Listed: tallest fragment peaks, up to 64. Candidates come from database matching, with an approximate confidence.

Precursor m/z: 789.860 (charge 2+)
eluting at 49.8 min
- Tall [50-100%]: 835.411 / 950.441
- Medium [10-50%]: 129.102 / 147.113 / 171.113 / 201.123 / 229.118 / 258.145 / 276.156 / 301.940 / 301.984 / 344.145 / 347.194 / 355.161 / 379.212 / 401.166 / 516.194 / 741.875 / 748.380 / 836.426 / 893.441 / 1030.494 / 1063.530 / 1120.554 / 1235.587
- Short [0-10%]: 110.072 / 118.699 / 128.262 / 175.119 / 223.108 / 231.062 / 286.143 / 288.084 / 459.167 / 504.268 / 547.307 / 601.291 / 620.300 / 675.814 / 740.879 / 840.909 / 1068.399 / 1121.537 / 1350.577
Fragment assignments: 147.113 = y(1); 276.156 = y(2); 347.194 = y(3); 547.307 = y(5); 748.380 = y(7); 835.411 = y(8); 950.441 = y(9); 1063.530 = y(10); 1120.554 = y(11); 1235.587 = y(12); 1350.577 = y(13); 675.814 = y(13)^2+; 229.118 = b(2); 344.145 = b(3); 459.167 = b(4); 516.194 = b(5); 129.102 = y(1)-H2O; 258.145 = y(2)-H2O; 201.123 = a(2); 171.113 = int GL; 231.062 = int DD; 288.084 = int DN[+0.9840]G; 401.166 = int DN[+0.9840]GL
Leading candidate: LDDN[+0.9840]GLDSSNSLAEK
Certainty: near certain, 98%
Competing matches: nothing close
Mods: deamidation on N4
Chemical formula: C63H103N17O30
Monoisotopic mass: 1577.7057 Da
Bonds covered: 11 of 14
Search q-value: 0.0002
Neutral mass: 1577.705 Da

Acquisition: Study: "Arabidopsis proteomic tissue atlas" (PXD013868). This sample is of Arabidopsis thaliana origin. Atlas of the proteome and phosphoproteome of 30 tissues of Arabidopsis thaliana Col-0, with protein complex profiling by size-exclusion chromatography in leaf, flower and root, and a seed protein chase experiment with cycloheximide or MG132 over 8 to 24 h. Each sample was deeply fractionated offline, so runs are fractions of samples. Recorded for this sample: strain: Columbia-0; genotype: wild type. Digest: trypsin. Spectra from Q Exactive HF, fragmentation method HCD.